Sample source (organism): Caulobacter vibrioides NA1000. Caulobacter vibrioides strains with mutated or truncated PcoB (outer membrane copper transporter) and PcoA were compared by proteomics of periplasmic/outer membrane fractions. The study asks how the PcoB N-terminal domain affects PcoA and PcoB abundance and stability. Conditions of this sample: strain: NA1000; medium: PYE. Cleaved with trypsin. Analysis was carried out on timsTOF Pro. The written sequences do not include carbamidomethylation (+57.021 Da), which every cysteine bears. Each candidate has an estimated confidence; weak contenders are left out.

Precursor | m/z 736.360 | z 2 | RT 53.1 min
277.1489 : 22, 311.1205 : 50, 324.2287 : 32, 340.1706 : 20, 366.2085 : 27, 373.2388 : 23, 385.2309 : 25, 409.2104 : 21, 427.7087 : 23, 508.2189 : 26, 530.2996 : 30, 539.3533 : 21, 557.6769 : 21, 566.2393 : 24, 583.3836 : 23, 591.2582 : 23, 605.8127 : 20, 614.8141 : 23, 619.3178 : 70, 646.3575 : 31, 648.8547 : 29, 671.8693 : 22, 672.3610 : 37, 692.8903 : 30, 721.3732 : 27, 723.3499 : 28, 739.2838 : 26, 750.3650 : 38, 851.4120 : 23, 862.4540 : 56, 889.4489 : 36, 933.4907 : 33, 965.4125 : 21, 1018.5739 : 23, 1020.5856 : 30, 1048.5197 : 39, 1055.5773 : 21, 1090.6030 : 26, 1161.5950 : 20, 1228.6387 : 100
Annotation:
mz,ion
862.45,b8
311.12,y2
1048.52,b10
933.49,b9
723.35,y6
508.22,internal-IYCA
851.41,y8
1161.60,b11
Potential peptides:
1) LIYCAGALADLYE | almost certain
PTMs: only the fixed ones; Formula: C67H102N14O21S; Calculated monoisotopic mass: 1470.7065 Da; Bond coverage: 6 of 12; Taxon: Caulobacter vibrioides; Measured neutral mass: 1470.705 Da; Termini: one end was not made by the enzyme; Residues the ladder does not order: L1-A5, G6-A7, Y12-E13